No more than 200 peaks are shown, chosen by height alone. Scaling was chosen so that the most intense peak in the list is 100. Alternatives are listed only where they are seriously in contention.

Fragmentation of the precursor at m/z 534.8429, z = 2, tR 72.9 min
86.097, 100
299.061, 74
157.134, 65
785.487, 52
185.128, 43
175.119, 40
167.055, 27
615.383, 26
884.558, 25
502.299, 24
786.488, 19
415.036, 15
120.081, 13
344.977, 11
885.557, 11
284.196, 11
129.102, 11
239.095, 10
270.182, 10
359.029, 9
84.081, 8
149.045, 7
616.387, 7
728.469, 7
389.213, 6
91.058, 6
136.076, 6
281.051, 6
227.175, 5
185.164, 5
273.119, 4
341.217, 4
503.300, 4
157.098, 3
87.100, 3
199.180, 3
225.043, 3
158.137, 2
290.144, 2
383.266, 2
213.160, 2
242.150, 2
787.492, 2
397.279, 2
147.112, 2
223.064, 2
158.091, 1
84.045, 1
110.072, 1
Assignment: ALVGLILVDR [0.99]
Mods: none
Elemental formula: C49H89N13O13
Calculated monoisotopic mass: 1067.6703 Da
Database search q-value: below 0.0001
Labelled peaks: 175.119 y1, 290.144 y2, 389.213 y3, 502.299 y4, 615.383 y5, 728.469 y6, 785.487 y7, 884.558 y8, 185.128 b2, 284.196 b3, 341.217 b4, 158.091 y1-NH3, 273.119 y2-NH3, 157.134 a2, 129.102 internal VG-CO, 157.098 internal VG, 185.164 internal LV-CO, 199.180 internal LI-CO, 213.160 internal LV, 227.175 internal LI, 270.182 internal LVG, 383.266 internal LVGL, 397.279 internal GLIL, 86.097 imm L/I, 87.100 imm L/I iso1, 158.137 a2 iso1, 503.300 y4 iso1, 616.387 y5 iso1, 786.488 y7 iso1, 787.492 y7 iso2, 885.557 y8 iso1

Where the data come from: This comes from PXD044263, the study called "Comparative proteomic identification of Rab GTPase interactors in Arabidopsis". The sample is from Arabidopsis thaliana. Sample details: strain: Col-0; material: roots; treatment: naphthyl acetic acid; dose: 5 µM; time: 3 days after treatment (17 days growth); medium: 0.3x Murashige and Skoog, 1% sucrose, liquid; extract: anti-GFP co-immunoprecipitation of crosslinked microsomes. Proteins were cut into peptides with trypsin. Instrument of acquisition: Q Exactive.